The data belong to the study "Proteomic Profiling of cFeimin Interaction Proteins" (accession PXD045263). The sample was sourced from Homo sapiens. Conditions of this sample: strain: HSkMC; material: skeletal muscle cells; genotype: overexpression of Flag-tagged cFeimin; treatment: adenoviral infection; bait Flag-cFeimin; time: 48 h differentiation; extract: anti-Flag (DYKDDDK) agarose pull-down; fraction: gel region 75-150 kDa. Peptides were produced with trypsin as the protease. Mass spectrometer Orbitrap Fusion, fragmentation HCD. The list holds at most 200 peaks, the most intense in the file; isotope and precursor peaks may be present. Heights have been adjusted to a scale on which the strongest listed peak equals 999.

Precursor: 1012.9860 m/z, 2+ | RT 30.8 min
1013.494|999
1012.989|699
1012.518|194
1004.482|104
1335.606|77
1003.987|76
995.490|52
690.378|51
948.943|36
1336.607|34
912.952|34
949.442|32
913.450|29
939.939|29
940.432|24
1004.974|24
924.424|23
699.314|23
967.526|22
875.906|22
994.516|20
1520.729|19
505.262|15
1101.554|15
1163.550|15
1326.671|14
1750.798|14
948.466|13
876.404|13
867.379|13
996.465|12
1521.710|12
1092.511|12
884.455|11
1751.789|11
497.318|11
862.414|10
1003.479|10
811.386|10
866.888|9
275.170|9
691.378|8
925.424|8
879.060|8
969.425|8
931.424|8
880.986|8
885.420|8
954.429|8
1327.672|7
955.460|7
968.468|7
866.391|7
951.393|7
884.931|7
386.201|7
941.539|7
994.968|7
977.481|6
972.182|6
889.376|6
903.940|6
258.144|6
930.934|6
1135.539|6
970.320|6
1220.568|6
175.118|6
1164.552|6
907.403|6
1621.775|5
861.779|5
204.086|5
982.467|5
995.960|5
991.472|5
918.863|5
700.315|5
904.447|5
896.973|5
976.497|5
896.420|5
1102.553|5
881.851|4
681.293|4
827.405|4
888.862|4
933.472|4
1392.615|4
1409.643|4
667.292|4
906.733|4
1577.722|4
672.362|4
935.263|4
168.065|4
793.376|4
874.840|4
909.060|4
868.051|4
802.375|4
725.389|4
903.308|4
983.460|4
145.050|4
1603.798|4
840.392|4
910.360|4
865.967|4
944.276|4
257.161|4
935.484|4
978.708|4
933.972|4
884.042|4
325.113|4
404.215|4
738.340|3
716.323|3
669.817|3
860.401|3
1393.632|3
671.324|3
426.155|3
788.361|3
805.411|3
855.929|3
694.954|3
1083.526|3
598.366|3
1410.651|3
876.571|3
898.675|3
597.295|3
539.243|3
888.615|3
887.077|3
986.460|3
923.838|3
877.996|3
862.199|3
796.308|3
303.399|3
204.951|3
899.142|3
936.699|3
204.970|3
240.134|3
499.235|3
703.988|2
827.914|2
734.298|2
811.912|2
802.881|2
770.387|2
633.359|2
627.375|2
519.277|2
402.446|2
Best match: AEGGGGGGRPGAPAAGDGKTEQK (0.99)
Calculated monoisotopic mass: 2023.9671 Da | Mass error: -4.8 ppm | Bonds covered: 18 of 22 | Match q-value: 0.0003 | Observed mass: 2023.957 Da
What each peak is: 240.134 -> int APA | 257.161 -> y2-H2O | 258.144 -> y2-NH3 | 275.170 -> y2 | 386.201 -> y3-H2O | 404.215 -> y3 | 505.262 -> y4 | 633.359 -> y5 | 671.324 -> a9 | 672.362 -> y6-H2O | 681.293 -> b9-H2O | 690.378 -> y6 | 691.378 -> y6 isotope | 699.314 -> b9 | 700.315 -> b9 isotope | 770.387 -> y16++ | 802.375 -> b20-H2O++ | 802.881 -> b20-H2O++ isotope | 805.411 -> y7 | 811.386 -> b20++ | 827.405 -> y18++ | 827.914 -> y18++ isotope | 855.929 -> y19++ | 862.414 -> y8 | 866.888 -> b21-H2O++ | 867.379 -> b21-NH3++ | 875.906 -> b21++ | 876.404 -> b21++ isotope | 884.455 -> y20++ | 903.940 -> y21-H2O++ | 904.447 -> y21-H2O++ isotope | 907.403 -> b12-NH3 | 912.952 -> y21++ | 913.450 -> y21++ isotope | 924.424 -> b12 | 925.424 -> b12 isotope | 930.934 -> b22-H2O++ | 931.424 -> b22-NH3++ | 933.472 -> y9 | 939.939 -> b22++ | 940.432 -> b22++ isotope | 968.468 -> y22-H2O++ | 977.481 -> y22++ | 1003.479 -> b13-H2O | 1003.987 -> parent-H2O++ | 1004.482 -> y10 | 1012.989 -> parent++ | 1013.494 -> parent++ isotope | 1083.526 -> y11-H2O | 1092.511 -> b14 | 1101.554 -> y11 | 1102.553 -> y11 isotope | 1163.550 -> b15 | 1164.552 -> b15 isotope | 1220.568 -> b16 | 1326.671 -> y14 | 1327.672 -> y14 isotope | 1335.606 -> b17 | 1336.607 -> b17 isotope | 1392.615 -> b18 | 1520.729 -> b19 | 1621.775 -> b20 | 1750.798 -> b21 | 1751.789 -> b21 isotope